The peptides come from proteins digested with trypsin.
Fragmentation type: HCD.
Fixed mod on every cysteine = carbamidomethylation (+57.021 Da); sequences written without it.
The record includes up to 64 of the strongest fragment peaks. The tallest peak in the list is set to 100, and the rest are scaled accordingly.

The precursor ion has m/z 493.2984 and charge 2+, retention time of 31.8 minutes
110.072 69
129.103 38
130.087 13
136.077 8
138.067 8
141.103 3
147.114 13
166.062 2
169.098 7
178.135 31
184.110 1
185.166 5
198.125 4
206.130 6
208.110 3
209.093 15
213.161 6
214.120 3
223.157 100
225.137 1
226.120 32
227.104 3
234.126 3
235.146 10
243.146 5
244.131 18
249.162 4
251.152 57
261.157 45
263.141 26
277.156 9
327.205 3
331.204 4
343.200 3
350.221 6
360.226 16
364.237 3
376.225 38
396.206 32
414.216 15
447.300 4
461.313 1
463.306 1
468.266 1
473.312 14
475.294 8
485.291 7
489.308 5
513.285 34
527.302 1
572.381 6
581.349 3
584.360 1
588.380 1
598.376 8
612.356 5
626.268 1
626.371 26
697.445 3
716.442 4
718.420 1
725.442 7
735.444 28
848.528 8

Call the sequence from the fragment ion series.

The precursor has m/z 493.2984 and charge 2+, which gives a neutral mass of 984.582 Da.

y ions, from the C-terminus, starting at water plus a proton (19.018):
y1 147.114: +128.096 = K
y2 261.157: +114.043 = N
y3 360.226: +99.069 = V
y4 473.312: +113.086 = L/I
y5 572.381: +99.069 = V
y6 735.444: +163.063 = Y
y7 848.528: +113.084 = L/I
MH+ minus the last y ion: 137.06 = H

With a proton (1.007) as the starting point, the b ladder from the N-terminus reads:
b2 251.152: +250.145 = tentatively H + L/I, order unknown
b3 414.216: +163.064 = Y
b4 513.285: +99.069 = V
b5 626.371: +113.086 = L/I
b6 725.442: +99.071 = V
Gap from the last b ion to MH+ - H2O: 242.14 = tentatively E + L/I, or K + N, order unknown

The matched peptide is HIYVLVNK, calculated mass 984.576 Da. The masses do not tell L from I, so that choice is not read from the ladders.

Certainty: 99%
Matched peaks: 147.114 y1, 261.157 y2, 360.226 y3, 473.312 y4, 572.381 y5, 735.444 y6, 848.528 y7, 251.152 b2, 414.216 b3, 513.285 b4, 626.371 b5, 725.442 b6, 129.103 y1-H2O, 130.087 y1-NH3, 243.146 y2-H2O, 244.131 y2-NH3, 343.200 y3-NH3, 718.420 y6-NH3, 396.206 b3-H2O, 223.157 a2, 485.291 a4, 598.376 a5, 697.445 a6, 185.166 int(VL-CO), 213.161 int(VL), 214.120 int(VN), 235.146 int(YV-CO), 249.162 int(IY-CO), 263.141 int(YV), 277.156 int(IY), 327.205 int(LVN), 376.225 int(IYV), 475.294 int(YVLV), 489.308 int(IYVL), 110.072 immonium H, 136.077 immonium Y